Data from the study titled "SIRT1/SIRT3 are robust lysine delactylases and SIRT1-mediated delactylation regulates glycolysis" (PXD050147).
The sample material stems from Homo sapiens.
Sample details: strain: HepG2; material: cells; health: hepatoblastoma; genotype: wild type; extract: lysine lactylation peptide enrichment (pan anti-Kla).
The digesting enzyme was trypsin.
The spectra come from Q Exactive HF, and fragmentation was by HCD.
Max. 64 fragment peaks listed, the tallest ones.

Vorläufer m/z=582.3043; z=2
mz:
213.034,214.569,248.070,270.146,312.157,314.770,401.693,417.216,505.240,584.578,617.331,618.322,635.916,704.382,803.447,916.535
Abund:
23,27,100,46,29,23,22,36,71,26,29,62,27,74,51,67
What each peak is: 704.382 y5, 803.447 y6 +V, 916.535 y7 +L, 248.070 b2 +SC[Carbamidomethyl]
Assignment: SC[Carbamidomethyl]LVK[Lactyl]EVEK (very low)
Precursor neutral mass: 1162.594 Da